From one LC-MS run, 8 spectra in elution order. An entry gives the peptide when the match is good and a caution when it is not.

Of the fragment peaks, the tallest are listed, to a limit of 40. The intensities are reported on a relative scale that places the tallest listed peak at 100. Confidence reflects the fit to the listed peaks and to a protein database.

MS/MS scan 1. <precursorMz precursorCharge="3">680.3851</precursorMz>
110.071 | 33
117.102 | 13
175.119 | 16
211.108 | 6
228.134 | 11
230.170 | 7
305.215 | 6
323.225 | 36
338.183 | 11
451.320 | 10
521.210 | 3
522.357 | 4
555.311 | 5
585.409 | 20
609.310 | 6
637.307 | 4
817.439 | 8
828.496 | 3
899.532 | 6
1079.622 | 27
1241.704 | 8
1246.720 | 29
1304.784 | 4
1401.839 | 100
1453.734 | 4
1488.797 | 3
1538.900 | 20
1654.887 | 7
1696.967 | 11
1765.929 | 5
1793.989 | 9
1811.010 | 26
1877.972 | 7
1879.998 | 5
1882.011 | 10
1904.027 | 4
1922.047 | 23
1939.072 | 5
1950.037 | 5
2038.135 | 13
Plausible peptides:
- (tmtpro)-VQNGTHPTAQDILALR selected as M+1, likely, 80%
Fragment assignments:
mz,ion
110.071,immonium H
175.119,y1
305.215,whole tag
585.409,y5
828.496,y7
899.532,y8
1079.622,y10-H2O
1453.734,b11
1488.797,y14-H2O
2038.135,parent

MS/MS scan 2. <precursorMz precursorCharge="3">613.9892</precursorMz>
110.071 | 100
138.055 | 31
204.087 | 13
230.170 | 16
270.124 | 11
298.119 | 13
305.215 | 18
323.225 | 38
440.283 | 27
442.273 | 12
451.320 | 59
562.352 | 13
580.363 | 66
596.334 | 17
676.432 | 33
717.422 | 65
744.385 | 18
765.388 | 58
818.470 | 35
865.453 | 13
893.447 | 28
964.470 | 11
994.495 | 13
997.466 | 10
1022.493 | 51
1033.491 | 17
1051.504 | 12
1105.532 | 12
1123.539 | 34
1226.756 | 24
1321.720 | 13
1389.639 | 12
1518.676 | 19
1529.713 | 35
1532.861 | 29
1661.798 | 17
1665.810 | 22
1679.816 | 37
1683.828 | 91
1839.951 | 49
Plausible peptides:
- (tmtpro)-E(-h2o)WYQETHEK(tmtpro), probable, 85%
Share of listed intensity explained: 53%
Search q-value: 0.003
Stretches of unproven order: E1-Y3
Fragment assignments:
mz,ion
110.071,immonium H
305.215,whole tag
451.320,y1
562.352,y2-H2O
580.363,y2
717.422,y3
765.388,b3
818.470,y4
865.453,a4
893.447,b4
994.495,a5
1022.493,b5
1105.532,b6-H2O
1123.539,b6
1389.639,b8
1839.951,parent

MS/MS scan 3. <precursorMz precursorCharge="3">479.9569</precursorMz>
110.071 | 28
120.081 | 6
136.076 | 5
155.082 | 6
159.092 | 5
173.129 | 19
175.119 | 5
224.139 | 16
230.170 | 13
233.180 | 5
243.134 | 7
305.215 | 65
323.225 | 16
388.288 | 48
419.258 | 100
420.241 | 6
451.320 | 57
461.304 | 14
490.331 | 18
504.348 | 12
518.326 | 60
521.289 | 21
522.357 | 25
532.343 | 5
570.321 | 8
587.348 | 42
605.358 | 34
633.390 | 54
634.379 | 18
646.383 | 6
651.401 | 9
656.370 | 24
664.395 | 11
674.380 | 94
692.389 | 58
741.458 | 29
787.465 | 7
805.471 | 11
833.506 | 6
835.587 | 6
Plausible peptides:
- (tmtpro)-NVSS(-h2o)LEAK(tmtpro), possible, 50%
- (tmtpro)-NVSSLE(-h2o)AK(tmtpro), unlikely, 30%
- (tmtpro)-NVS(-h2o)SLEAK(tmtpro), unlikely, 5%
The doubt is over which residue is modified.
Fragment assignments, assuming the first:
mz,ion
243.134,LE internal
305.215,whole tag
419.258,b1
451.320,y1
490.331,a2
504.348,y2-H2O
518.326,b2
522.357,y2
587.348,b3-H2O
605.358,b3
633.390,y3-H2O
634.379,y3-NH3
646.383,a4
651.401,y3
656.370,b4-H2O
674.380,b4
787.465,b5
833.506,y5

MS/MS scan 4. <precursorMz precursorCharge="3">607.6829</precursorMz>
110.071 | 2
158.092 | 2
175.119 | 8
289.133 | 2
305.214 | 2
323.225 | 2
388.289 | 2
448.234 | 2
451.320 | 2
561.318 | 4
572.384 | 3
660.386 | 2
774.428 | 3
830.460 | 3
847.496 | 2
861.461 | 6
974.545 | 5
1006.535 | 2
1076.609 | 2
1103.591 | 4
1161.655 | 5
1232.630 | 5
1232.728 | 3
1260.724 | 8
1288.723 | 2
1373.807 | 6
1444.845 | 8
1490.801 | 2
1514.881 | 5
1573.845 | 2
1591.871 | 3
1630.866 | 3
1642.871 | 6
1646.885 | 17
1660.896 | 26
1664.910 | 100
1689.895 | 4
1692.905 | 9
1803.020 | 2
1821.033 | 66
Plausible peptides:
- (tmtpro)-KREELSNVLAAMR, probable, 85%
- K(tmtpro)REELSNVLAAMR, unlikely, 10%
The doubt is over which residue is modified.
Share of listed intensity explained: 43%
Stretches of unproven order: K1-R2, A11-M12
Fragment assignments, assuming the first:
mz,ion
158.092,y1-NH3
175.119,y1
289.133,y2-NH3
305.214,whole tag
448.234,y4
561.318,y5
572.384,b2-NH3
660.386,y6
774.428,y7
847.496,b4
861.461,y8
974.545,y9
1103.591,y10
1161.655,b7
1232.630,y11
1232.728,a8
1260.724,b8
1373.807,b9
1444.845,b10
1821.033,parent

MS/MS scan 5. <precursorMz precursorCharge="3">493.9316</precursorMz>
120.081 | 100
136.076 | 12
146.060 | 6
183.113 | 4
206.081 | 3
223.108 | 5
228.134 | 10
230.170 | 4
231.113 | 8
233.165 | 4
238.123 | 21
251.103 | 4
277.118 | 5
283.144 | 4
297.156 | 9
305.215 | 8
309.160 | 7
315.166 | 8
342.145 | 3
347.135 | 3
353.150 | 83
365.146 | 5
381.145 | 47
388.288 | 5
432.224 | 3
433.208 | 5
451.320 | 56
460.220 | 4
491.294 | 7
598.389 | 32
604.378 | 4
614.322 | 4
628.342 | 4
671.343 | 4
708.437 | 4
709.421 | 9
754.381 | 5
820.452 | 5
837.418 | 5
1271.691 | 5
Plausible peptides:
- LNSYFEQFK(tmtpro), confident, 99%
Share of listed intensity explained: 52%
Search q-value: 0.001
Stretches of unproven order: L1-N2, Y4-Q7
Fragment assignments:
mz,ion
120.081,immonium F
136.076,immonium Y
223.108,SY-CO internal
228.134,b2
251.103,SY internal
277.118,FE internal
297.156,b3-H2O
305.215,whole tag
315.166,b3
347.135,NSY-H2O internal
365.146,NSY internal
451.320,y1
460.220,b4-H2O
598.389,y2
708.437,y3-H2O
709.421,y3-NH3

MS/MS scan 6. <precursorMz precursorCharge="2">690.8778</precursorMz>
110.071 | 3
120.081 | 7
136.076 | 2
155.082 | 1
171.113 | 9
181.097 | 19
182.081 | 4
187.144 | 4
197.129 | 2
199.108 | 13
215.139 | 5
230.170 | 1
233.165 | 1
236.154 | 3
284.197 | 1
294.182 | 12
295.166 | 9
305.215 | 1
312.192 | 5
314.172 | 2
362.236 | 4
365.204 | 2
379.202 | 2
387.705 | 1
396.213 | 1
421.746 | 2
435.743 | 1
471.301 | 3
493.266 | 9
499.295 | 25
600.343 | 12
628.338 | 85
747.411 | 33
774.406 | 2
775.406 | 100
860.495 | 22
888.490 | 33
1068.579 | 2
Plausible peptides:
- (tmtpro)-GHEFIPTLY, confident, 99%
Share of listed intensity explained: 96%
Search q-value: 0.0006
Specificity: one end was not made by the enzyme
Stretches of unproven order: none
Fragment assignments:
mz,ion
110.071,immonium H
120.081,immonium F
136.076,immonium Y
171.113,PT-CO internal
181.097,PT-H2O internal
182.081,y1
187.144,TL-CO internal
197.129,TL-H2O internal
199.108,PT internal
215.139,TL internal
294.182,IPT-H2O internal
295.166,y2
305.215,whole tag
312.192,IPT internal
362.236,b1
379.202,b4-H2O++
396.213,y3
435.743,b5-H2O++
471.301,a2
493.266,y4
499.295,b2
600.343,b8++
628.338,b3
747.411,a4
775.406,b4
860.495,a5
888.490,b5
1068.579,b7-H2O

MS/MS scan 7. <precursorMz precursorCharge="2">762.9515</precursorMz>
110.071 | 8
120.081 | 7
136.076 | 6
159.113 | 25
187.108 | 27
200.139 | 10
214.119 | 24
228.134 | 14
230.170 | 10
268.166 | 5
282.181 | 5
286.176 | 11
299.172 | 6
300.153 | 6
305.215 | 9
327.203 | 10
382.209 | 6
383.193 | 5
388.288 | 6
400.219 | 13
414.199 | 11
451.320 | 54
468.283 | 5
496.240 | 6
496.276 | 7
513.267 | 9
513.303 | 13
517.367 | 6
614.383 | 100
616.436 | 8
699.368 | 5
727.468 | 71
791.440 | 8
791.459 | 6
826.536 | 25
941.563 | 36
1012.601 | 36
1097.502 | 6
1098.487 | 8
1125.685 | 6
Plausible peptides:
- SVVNLADVIYK(tmtpro), confident, 99%
Share of listed intensity explained: 85%
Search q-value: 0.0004
Stretches of unproven order: S1-V2
Fragment assignments:
mz,ion
136.076,immonium Y
159.113,a2
187.108,b2
200.139,NL-CO internal
214.119,VN internal
228.134,NL internal
268.166,b3-H2O
286.176,b3
299.172,NLA internal
300.153,LAD internal
305.215,whole tag
327.203,VNL internal
382.209,b4-H2O
383.193,b4-NH3
400.219,b4
414.199,NLAD internal
451.320,y1
496.276,b5-NH3
513.303,b5
614.383,y2
699.368,b7
727.468,y3
826.536,y4
941.563,y5
1012.601,y6
1125.685,y7

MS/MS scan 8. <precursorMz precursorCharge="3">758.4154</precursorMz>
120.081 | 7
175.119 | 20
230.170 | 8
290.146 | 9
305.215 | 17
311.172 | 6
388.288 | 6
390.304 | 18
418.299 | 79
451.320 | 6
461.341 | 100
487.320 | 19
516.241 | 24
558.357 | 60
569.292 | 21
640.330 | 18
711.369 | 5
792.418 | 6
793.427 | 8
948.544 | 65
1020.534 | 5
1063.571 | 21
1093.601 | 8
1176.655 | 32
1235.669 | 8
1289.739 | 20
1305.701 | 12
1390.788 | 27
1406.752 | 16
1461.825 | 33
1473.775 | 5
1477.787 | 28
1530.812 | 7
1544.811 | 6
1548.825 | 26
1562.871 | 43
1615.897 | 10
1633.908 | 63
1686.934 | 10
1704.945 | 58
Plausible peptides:
- (tmtpro)-LC(triox)AATATILDK(tmtpro)PEDR, probable, 90%
Share of listed intensity explained: 63%
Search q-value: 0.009
Stretches of unproven order: P12-E13
Fragment assignments:
mz,ion
175.119,y1
290.146,y2
305.215,whole tag
390.304,a1
418.299,b1
516.241,y4
569.292,b2
640.330,b3
711.369,b4
948.544,y5
1063.571,y6
1176.655,y7
1289.739,y8
1390.788,y9
1461.825,y10
1562.871,y11
1615.897,y12-H2O
1633.908,y12
1686.934,y13-H2O
1704.945,y13

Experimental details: Biological source: Rattus norvegicus. The sample: material: hippocampus; time: young adult (8 weeks old at start); tmt mix: ethanol gavage and water gavage rats; fraction: 3. Proteolytic enzyme: trypsin. Instrument of acquisition: Q Exactive HF.